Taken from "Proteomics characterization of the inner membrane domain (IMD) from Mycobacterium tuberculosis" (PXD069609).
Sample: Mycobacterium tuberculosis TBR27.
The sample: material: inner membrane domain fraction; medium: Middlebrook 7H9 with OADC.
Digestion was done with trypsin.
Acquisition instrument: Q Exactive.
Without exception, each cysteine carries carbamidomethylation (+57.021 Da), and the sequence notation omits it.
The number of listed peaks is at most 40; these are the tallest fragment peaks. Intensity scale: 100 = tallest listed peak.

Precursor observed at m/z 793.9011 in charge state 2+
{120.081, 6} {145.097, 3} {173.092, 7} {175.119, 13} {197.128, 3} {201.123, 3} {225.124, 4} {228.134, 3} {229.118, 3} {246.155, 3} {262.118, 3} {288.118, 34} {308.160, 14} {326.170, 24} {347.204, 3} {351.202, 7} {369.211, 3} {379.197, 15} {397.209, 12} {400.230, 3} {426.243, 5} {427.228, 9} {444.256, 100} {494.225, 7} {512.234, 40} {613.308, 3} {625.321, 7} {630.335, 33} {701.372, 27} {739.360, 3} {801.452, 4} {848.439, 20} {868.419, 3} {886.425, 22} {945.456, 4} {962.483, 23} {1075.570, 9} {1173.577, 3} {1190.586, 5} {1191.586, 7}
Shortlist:
1) [Gln->pyro-Glu]-QLTADLNFAWPTAR	confident
Mods: cyclisation to pyroglutamate on the N-terminus
Theoretical neutral mass: 1585.7889 Da
Precursor mass error: -0.8 ppm
Cleavages seen: 12 of 13
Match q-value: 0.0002
Protein match: Biotin-dependent long chain acyl-coenzyme A carboxylase beta4 subunit (accD4, O53578)
Protein positions: 419-432
Taxon: Mycobacterium tuberculosis
Neutral mass: 1585.788 Da
Peak identities: Imm-F at 120.081; int. TA-CO at 145.097; int. TA at 173.092; y(1)+ at 175.119; a(2)+ at 197.128; int. DL-CO at 201.123; b(2)+ at 225.124; int. LN at 228.134; int. DL at 229.118; y(2)+ at 246.155; int. NF at 262.118; int. TAD at 288.118; b(3)-H2O+ at 308.160; b(3)+ at 326.170; y(3)+ at 347.204; a(4)+ at 369.211; b(4)-H2O+ at 379.197; b(4)+ at 397.209; y(4)-H2O+ at 426.243; y(4)-NH3+ at 427.228; y(4)+ at 444.256; b(5)-H2O+ at 494.225; b(5)+ at 512.234; y(5)-NH3+ at 613.308; b(6)+ at 625.321; y(5)+ at 630.335; y(6)+ at 701.372; b(7)+ at 739.360; y(7)+ at 848.439; b(8)-H2O+ at 868.419; b(8)+ at 886.425; y(8)-NH3+ at 945.456; y(8)+ at 962.483; y(9)+ at 1075.570; y(10)-NH3+ at 1173.577; y(10)+ at 1190.586; y(10)+ 13C at 1191.586